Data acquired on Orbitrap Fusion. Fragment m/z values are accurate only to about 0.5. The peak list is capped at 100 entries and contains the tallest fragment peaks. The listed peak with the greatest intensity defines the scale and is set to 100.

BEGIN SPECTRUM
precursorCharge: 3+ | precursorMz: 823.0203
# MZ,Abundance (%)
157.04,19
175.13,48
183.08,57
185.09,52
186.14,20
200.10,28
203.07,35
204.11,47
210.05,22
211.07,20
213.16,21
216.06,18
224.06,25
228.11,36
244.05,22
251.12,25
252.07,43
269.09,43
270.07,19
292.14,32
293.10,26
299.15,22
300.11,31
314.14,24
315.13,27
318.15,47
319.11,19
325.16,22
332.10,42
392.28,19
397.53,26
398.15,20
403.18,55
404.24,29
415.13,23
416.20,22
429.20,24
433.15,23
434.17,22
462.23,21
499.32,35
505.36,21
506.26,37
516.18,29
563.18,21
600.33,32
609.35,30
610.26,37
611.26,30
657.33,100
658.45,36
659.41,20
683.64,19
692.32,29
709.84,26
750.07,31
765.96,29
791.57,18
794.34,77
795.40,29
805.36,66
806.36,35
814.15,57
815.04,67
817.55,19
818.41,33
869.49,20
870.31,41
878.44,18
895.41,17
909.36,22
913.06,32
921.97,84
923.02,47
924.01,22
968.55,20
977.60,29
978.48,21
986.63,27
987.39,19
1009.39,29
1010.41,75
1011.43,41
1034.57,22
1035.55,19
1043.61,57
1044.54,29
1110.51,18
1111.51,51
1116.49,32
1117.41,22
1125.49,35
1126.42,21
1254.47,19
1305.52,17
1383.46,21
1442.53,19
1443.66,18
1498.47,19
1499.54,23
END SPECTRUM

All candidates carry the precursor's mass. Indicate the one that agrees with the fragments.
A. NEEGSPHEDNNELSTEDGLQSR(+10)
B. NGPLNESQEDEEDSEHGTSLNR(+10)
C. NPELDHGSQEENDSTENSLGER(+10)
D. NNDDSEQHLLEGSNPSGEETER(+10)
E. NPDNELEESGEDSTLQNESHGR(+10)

Answer: B (NGPLNESQEDEEDSEHGTSLNR(+10)).

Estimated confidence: confident
Assignments: 185.09 y1, 251.12 b3-H2O, 252.07 b3-NH3, 269.09 b3, 299.15 y2, 462.23 y8²⁺ or y12³⁺, 499.32 y4, 563.18 y10²⁺, 600.33 y5, 657.33 y6, 658.45 y6 isotope, 692.32 y12²⁺, 750.07 y13²⁺, 794.34 y7, 795.40 y7 isotope, 814.15 y14²⁺, 869.49 y15-H2O²⁺, 878.44 y15²⁺, 921.97 y16²⁺, 986.63 y17²⁺, 1010.41 y9, 1011.43 y9 isotope, 1034.57 y18-H2O²⁺, 1043.61 y18²⁺, 1125.49 y10, 1126.42 y10 isotope, 1254.47 y11, 1383.46 y12, 1498.47 y13